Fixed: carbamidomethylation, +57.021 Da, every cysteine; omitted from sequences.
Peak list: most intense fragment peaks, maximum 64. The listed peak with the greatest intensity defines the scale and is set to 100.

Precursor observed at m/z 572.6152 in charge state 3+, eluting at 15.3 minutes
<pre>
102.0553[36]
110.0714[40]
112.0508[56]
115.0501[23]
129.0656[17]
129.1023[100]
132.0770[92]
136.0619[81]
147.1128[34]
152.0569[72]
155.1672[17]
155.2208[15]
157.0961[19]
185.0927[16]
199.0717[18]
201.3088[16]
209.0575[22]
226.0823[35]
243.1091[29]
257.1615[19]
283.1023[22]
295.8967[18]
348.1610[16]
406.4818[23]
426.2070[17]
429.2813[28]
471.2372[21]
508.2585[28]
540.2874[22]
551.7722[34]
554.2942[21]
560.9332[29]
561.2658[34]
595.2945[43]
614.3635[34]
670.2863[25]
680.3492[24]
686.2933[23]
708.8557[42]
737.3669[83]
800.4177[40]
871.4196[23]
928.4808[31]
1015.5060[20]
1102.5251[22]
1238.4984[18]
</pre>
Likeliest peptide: NQGGGLSSSGAGEGQGPKK (almost certain)
Mods: none; Chemical formula: C68H114N24O28; Bond coverage: 11 of 18; Species: Homo sapiens; Order not shown by the fragments: N1-Q2, G5-L6, G10-A11, G12-E13, G14-Q15, G16-K18
Fragment ions:
y(1): 147.1128
y(4): 429.2813
y(6): 614.3635
y(8): 800.4177
y(10): 928.4808
y(11): 1015.5060
y(11)++: 508.2585
y(12)++: 551.7722
y(13)++: 595.2945
y(15)++: 680.3492
y(16)++: 708.8557
y(17)++: 737.3669
b(2): 243.1091
y(1)-H2O: 129.1023
b(2)-NH3: 226.0823
b(3)-NH3: 283.1023
immonium E: 102.0553

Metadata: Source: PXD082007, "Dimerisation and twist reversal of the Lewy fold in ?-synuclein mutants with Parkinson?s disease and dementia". The sample under study is from Homo sapiens. Recorded for this sample: material: brain; extract: sarkosyl-insoluble fraction; method: label-free LC-MS/MS, Q Exactive Plus. The proteins were cleaved with trypsin. Fragmented by HCD.